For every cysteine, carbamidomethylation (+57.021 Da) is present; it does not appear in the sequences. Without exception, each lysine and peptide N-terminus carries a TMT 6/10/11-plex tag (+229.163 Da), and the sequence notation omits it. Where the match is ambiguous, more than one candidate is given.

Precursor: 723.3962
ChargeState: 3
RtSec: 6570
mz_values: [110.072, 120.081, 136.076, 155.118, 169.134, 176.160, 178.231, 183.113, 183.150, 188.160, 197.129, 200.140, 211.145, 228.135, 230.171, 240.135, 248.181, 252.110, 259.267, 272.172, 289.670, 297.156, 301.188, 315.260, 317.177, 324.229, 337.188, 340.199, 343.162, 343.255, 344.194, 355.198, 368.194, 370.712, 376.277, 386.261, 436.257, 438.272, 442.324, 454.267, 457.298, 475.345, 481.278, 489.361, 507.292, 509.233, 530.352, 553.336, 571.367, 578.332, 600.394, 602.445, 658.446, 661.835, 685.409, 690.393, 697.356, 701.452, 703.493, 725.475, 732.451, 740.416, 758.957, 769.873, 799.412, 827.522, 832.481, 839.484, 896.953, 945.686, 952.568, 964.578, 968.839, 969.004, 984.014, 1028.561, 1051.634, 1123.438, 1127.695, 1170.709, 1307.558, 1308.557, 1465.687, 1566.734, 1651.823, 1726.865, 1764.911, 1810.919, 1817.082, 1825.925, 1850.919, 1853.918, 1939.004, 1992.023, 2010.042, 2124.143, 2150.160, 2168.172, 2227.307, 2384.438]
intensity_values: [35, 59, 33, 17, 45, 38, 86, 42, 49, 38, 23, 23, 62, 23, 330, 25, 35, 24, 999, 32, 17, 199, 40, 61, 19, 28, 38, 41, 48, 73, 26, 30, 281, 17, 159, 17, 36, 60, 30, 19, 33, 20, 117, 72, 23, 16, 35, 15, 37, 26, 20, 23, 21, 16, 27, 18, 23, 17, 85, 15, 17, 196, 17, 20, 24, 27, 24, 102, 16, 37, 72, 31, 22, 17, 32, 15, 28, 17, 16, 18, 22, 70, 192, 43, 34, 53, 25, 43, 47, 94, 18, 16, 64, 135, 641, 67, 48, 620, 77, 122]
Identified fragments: y1 +K = 376.277, y2 +L = 489.361, y3 +I = 602.445, y4 +T = 703.493, y11++ = 799.412, y12 +E = 1726.865, y13 +V = 1825.925, b1 +L = 343.255, b2 +V = 442.324, b3 +E = 571.367, b4 +N = 685.409, b5 +F = 832.481, b10 = 1465.687, b11 +T = 1566.734, a1 = 315.260, prec = 2168.172, Imm-F = 120.081, Imm-Y = 136.076, cleaved tag = 230.171
Plausible peptides:
  LVENFTTMYDTILK and a sodium ion in place of a proton (+21.982 Da), position not fixed by the fragments | 90%
Protein's organism: Bacillus subtilis

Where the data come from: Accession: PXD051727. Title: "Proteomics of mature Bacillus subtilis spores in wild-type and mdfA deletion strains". Sample origin: Bacillus subtilis PY79. Experimental condition: strain: PY79; material: mature spores; extract: high pH reversed-phase peptide fraction; fraction: 6. The digestion used trypsin. Instrument: Orbitrap Fusion.